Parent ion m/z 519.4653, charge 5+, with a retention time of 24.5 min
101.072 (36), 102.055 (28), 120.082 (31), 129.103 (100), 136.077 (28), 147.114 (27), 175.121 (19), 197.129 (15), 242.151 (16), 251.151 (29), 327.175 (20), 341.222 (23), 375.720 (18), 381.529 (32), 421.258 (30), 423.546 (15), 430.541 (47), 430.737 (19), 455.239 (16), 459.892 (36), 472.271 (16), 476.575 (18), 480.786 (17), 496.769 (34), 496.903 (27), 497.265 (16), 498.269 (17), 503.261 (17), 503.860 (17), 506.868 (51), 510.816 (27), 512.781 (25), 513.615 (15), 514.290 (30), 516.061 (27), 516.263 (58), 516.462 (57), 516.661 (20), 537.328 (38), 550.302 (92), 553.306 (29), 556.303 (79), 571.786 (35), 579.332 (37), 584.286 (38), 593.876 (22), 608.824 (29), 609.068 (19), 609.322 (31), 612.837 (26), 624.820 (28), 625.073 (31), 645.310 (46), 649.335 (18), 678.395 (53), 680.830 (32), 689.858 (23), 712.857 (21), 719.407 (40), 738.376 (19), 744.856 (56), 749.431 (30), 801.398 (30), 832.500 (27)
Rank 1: PIRPDERDYM(+15.99)AQINEAKEFVR (confidence 99%)
Formula: C112H177N33O36S
Mass error: +5.6 ppm
Intensity explained: 51%
Bond coverage: 12 of 20
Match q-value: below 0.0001
From protein: Purine nucleoside phosphorylase (DEACI_2543, A0A8S0W8U4)
Protein positions: 2-22
Taxon: Acididesulfobacillus acetoxydans
Measured neutral mass: 2592.290 Da
What each peak is:
imm(Q): 101.072
imm(E): 102.055
imm(F): 120.082
imm(Y): 136.077
y1: 175.121
b8+++: 327.175
b9+++: 381.529
y3: 421.258
b10+++: 430.541
y7-H2O++: 430.737
y8++: 496.769
b12+++: 496.903
precursor-NH3^5: 516.061
precursor-NH3^5 isotope: 516.263
precursor-NH3^5 2nd isotope: 516.462
precursor-NH3^5 3rd isotope: 516.661
y4: 550.302
y9++: 553.306
b9++: 571.786
b5: 579.332
y10-NH3++: 608.824
y10-NH3++ isotope: 609.322
b10++: 645.310
y5: 678.395
b11++: 680.830
b12++: 744.856
y6: 749.431
b13++: 801.398

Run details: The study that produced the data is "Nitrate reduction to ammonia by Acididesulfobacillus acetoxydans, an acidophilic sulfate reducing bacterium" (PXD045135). Species of origin: Acididesulfobacillus acetoxydans. The sample: strain: DSM 29876; material: cells; medium: anoxic basal medium with glycerol and yeast extract; time: mid-exponential phase; treatment: sulfate as electron acceptor (20 mM sulfate). Protein cleavage by trypsin. The fragmentation method was HCD, and the measurements were made on Orbitrap Exploris 480.